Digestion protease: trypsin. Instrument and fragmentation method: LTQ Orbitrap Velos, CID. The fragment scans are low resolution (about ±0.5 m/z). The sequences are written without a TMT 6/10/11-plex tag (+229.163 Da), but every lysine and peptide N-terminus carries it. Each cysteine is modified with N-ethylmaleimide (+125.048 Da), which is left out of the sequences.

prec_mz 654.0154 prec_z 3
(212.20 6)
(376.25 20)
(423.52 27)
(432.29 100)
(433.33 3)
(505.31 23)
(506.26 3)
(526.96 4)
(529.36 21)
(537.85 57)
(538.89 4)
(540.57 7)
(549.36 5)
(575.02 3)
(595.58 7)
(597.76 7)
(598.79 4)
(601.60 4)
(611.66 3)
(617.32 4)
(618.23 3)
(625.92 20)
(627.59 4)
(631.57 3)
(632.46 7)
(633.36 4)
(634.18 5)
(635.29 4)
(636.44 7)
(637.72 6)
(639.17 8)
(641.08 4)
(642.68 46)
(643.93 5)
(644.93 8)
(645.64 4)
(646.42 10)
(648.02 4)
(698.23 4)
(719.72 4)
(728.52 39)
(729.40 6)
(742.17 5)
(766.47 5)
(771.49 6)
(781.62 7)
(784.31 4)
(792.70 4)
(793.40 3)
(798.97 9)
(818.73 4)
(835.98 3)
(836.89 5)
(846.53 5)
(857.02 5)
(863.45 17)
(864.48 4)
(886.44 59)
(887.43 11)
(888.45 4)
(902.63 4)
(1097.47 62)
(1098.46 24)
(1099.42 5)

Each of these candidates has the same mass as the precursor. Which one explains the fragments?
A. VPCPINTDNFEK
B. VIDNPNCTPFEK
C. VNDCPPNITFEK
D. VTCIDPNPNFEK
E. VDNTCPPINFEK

The answer is VTCIDPNPNFEK, option D. b and y ions matched in the spectrum: 4 for A, 3 for B, 4 for C, 10 for D and 4 for E.

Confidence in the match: 0.99
Peak annotations: y1 = 376.25, y5²⁺ = 432.29, y2 = 505.31, y2 isotope = 506.26, y7²⁺ = 537.85, b7²⁺ = 549.36, b8²⁺ = 597.76, b10²⁺ = 728.52, y4 = 766.47, b4 = 771.49, y5 = 863.45, y5 isotope = 864.48, b5 = 886.44, b5 isotope = 887.43, b7 = 1097.47, b7 isotope = 1098.46